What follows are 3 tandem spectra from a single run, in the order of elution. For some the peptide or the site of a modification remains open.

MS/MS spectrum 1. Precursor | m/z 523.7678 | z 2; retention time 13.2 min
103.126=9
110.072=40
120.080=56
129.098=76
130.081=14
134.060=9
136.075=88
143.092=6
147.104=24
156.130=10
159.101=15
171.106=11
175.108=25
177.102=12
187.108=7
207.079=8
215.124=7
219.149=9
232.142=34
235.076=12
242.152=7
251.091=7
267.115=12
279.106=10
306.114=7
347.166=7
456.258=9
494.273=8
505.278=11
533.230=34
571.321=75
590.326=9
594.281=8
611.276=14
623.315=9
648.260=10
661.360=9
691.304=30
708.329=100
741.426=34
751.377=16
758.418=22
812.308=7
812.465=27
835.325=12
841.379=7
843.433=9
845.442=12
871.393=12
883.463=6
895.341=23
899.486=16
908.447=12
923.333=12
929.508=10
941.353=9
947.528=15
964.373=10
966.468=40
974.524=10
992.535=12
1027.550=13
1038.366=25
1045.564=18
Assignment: unknown

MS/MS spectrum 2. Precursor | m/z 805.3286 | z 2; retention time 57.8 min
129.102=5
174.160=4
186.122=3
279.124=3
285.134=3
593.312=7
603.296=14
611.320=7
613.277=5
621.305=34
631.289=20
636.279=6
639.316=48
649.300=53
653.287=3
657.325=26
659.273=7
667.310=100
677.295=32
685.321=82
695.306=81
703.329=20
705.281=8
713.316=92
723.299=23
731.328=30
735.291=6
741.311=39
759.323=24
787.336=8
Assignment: unknown

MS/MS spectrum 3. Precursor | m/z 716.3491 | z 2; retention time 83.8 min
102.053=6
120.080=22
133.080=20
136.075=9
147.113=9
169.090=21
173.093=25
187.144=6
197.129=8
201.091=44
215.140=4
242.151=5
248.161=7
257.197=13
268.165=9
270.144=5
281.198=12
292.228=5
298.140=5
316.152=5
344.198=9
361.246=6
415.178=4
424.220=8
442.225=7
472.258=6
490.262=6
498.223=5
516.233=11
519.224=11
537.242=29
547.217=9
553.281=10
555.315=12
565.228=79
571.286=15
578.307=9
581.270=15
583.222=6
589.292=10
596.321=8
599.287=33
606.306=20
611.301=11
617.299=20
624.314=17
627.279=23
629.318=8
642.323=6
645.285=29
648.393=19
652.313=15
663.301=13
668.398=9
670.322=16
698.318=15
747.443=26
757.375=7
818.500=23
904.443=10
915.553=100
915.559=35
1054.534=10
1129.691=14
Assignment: not identified

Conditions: enzyme=trypsin.